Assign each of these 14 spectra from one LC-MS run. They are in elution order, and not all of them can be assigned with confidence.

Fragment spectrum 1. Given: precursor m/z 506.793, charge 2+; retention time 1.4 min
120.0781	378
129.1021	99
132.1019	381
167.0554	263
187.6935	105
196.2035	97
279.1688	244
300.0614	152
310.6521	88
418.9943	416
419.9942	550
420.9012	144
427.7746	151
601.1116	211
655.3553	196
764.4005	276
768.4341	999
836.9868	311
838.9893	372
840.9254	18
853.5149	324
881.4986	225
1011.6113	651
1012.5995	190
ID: unknown

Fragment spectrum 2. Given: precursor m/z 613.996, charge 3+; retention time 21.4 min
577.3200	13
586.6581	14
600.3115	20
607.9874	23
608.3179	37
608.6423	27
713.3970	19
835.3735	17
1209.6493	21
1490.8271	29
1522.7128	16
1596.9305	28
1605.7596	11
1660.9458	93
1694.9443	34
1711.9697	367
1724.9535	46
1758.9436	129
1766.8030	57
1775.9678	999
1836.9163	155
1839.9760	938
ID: none found

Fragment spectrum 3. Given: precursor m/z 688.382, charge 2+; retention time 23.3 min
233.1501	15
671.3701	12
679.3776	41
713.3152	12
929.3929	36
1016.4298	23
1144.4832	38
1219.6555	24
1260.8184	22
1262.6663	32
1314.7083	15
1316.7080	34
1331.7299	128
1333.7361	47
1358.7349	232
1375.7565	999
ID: not identified

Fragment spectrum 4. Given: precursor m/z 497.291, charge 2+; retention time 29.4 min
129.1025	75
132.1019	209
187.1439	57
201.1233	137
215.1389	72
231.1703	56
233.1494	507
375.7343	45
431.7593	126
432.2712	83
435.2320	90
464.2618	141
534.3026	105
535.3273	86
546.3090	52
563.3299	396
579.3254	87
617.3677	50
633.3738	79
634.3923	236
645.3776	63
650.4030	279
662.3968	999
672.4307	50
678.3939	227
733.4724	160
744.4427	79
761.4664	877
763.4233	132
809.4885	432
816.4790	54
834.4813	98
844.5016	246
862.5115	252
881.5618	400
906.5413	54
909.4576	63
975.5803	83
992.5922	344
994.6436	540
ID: SPHAKLEVL [tentative]; else SPHVLNLTL [speculative]
Marked peaks (best match):
132.1019,y(1)+
231.1703,y(2)+
672.4307,y(6)+
809.4885,y(7)+
906.5413,y(8)+

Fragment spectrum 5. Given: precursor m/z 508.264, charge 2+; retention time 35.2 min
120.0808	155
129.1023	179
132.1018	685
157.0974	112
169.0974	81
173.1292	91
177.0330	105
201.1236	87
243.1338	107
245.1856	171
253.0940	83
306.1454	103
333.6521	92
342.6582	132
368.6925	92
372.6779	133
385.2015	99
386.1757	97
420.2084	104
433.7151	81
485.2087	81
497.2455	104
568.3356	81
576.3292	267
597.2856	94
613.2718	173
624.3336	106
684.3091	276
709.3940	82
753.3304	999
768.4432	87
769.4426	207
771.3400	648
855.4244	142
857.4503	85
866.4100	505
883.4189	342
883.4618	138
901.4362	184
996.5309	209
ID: SPYHQASLL [good]
Marked peaks:
132.1018,y(1)+
157.0974,a(2)+
173.1292,internal SL-CO
201.1236,internal SL
245.1856,y(2)+
333.6521,b(6)-H2O++
342.6582,b(6)++
386.1757,b(7)++
433.7151,b(8)-H2O++
485.2087,b(4)+
613.2718,b(5)+
684.3091,b(6)+
753.3304,b(7)-H2O+
771.3400,b(7)+
866.4100,b(8)-H2O+

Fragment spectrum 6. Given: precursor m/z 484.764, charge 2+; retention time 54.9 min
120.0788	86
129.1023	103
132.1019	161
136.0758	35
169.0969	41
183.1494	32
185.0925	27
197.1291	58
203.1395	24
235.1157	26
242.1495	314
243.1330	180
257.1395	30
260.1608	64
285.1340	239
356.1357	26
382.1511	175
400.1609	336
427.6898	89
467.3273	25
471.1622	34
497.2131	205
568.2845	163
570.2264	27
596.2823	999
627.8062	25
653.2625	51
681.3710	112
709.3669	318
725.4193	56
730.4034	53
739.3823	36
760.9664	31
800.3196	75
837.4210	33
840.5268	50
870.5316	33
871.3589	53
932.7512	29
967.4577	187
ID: HFDPVIQL [good]
Marked peaks:
120.0788,imm(F)
132.1019,y(1)+
197.1291,internal PV
242.1495,y(2)-H2O+
243.1330,y(2)-NH3+
257.1395,a(2)+
260.1608,y(2)+
285.1340,b(2)+
382.1511,b(3)-H2O+
400.1609,b(3)+
497.2131,b(4)+
568.2845,a(5)+
596.2823,b(5)+
681.3710,a(6)+
709.3669,b(6)+
837.4210,b(7)+

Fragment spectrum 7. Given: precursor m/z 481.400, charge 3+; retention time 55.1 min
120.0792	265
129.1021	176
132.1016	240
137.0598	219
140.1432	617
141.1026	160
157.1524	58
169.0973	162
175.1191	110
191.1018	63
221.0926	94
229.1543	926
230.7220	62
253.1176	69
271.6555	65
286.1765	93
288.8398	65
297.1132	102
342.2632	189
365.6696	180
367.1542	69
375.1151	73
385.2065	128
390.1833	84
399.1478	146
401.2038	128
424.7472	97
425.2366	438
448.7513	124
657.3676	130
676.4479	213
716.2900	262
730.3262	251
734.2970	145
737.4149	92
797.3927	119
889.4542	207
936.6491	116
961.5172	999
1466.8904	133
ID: unknown

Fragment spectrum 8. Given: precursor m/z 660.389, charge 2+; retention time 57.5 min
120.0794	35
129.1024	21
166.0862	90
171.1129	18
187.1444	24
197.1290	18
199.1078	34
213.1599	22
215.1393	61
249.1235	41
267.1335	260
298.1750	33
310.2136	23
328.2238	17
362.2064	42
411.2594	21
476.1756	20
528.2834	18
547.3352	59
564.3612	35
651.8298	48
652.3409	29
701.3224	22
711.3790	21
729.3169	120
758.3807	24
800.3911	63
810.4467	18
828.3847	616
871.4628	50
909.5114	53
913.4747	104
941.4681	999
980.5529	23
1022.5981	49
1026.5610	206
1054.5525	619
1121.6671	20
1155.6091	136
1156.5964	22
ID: TPVLVVLHGIGNT [good]
Marked peaks:
171.1129,a(2)+
199.1078,b(2)+
298.1750,b(3)+
411.2594,b(4)+
711.3790,y(7)+
810.4467,y(8)+
909.5114,y(9)+
1022.5981,y(10)+
1121.6671,y(11)+

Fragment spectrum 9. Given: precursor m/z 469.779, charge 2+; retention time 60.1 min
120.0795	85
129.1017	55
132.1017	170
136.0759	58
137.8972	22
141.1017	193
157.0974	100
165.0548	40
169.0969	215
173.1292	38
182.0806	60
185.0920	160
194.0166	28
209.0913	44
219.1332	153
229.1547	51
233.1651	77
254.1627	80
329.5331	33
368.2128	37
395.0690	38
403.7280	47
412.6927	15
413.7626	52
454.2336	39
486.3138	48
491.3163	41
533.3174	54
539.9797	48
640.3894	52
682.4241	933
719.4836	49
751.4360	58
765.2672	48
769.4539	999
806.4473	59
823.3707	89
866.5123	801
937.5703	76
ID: no peptide assigned

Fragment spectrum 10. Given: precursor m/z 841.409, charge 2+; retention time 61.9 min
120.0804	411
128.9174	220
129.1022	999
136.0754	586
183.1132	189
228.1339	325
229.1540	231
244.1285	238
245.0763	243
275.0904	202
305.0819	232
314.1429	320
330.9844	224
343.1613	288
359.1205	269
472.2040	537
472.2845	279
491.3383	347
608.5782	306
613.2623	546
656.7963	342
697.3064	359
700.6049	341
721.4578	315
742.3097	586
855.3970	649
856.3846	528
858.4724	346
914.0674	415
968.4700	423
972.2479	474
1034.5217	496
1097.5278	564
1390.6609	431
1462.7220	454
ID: LNDELEIIEGM[Oxidation]KFD [good]
Marked peaks:
120.0804,imm(F)
228.1339,b(2)+
343.1613,b(3)+
359.1205,internal NDE
472.2040,b(4)+
613.2623,y(5)+
697.3064,b(6)-NH3+
742.3097,y(6)+
855.3970,y(7)+
968.4700,y(8)+
1097.5278,y(9)+

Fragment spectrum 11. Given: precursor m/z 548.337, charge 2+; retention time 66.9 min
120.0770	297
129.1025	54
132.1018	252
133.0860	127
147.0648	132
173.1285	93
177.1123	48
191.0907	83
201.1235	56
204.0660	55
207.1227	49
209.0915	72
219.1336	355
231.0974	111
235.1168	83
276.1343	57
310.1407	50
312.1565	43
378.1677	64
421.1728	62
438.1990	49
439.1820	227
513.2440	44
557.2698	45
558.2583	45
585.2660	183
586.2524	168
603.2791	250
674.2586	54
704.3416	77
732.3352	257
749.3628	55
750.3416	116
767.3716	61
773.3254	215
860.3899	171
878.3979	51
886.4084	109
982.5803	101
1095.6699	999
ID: not identified

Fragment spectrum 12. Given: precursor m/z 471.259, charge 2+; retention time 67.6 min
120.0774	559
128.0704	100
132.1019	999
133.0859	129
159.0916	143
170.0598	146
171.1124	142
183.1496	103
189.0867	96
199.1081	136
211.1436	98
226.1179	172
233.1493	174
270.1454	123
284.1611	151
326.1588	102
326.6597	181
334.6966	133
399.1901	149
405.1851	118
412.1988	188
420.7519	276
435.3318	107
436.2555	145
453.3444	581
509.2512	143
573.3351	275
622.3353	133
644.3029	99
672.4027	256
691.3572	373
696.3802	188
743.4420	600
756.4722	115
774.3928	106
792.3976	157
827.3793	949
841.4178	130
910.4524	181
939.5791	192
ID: WPQPLSTL [good]
Marked peaks:
132.1019,y(1)+
159.0916,imm(W)
233.1493,y(2)+
412.1988,b(3)+
436.2555,internal PQPL
509.2512,b(4)+
622.3353,b(5)+
691.3572,b(6)-H2O+
792.3976,b(7)-H2O+

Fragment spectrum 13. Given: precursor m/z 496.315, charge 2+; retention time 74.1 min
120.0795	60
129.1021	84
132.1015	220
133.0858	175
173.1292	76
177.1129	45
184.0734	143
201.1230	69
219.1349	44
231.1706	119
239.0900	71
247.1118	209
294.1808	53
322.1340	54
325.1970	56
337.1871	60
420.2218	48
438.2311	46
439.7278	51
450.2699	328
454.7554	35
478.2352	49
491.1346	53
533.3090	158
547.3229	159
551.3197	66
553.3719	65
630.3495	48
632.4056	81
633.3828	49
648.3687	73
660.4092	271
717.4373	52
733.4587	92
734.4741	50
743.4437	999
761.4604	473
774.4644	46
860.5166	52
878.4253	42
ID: [Gln->pyro-Glu]-QPKLPITVL [good]; else KAFVTLTVL [speculative]
Marked peaks (best match):
132.1015,y(1)+
173.1292,internal TV-CO
201.1230,internal TV
231.1706,y(2)+
337.1871,b(3)+
450.2699,b(4)+
547.3229,b(5)+
660.4092,b(6)+
733.4587,a(7)+
743.4437,b(7)-H2O+
761.4604,b(7)+
860.5166,b(8)+

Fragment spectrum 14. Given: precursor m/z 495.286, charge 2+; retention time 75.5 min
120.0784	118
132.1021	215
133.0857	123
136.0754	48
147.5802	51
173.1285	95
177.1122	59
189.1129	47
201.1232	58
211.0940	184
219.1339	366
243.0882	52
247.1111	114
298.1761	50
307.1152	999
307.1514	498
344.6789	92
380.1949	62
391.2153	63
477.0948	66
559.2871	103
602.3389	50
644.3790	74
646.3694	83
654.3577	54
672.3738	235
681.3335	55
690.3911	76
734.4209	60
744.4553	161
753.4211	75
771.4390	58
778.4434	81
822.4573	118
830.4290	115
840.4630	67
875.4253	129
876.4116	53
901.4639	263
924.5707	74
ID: TPVFNLVSL [good]
Marked peaks:
120.0784,imm(F)
132.1021,y(1)+
201.1232,y(2)-H2O+
219.1339,y(2)+
298.1761,b(3)+
559.2871,b(5)+
644.3790,a(6)+
654.3577,b(6)-H2O+
672.3738,b(6)+
771.4390,b(7)+
840.4630,b(8)-H2O+

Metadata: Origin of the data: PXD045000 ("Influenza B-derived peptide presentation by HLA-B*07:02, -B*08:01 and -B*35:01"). The sample comes from Homo sapiens. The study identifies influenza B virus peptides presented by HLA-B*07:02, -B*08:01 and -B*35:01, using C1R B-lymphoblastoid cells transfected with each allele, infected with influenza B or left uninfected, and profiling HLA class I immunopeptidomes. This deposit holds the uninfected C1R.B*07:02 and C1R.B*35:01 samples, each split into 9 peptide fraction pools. Sample conditions: strain: C1R.B*07:02; material: B-lymphoblastoid cells; genotype: transfected with HLA-B*07:02; treatment: uninfected; extract: HLA class I peptides immunopurified with W6/32 antibody; fraction: pool 6. There was no protease digestion in this experiment. Recorded on Q Exactive.